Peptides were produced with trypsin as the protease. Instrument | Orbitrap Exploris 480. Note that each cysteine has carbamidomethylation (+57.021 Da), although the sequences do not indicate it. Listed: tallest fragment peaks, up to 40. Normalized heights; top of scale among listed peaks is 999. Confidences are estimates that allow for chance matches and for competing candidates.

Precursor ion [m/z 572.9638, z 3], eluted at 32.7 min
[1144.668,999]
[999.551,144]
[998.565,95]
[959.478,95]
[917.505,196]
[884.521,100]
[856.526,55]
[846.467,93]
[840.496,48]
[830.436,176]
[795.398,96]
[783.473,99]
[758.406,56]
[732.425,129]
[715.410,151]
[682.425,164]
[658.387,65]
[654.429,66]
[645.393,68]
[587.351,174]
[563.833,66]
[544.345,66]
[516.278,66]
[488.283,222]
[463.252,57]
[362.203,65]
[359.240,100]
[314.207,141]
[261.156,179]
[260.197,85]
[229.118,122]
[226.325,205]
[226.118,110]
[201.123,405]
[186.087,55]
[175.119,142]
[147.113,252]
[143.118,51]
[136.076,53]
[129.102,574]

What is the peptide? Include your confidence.
KGKSDIEEN(+0.98)GAVEIAR
Estimated confidence: 99%
Other possibilities: -

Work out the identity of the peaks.
ion	m/z
y1+	175.119
y3+	359.240
y4+	488.283
b5+	516.278
y5+	587.351
y6+	658.387
y7+	715.410
b7+	758.406
y8+	830.436
y9+	959.478

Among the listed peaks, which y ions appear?
y1, y3, y4, y5, y6, y7, y8 and y9.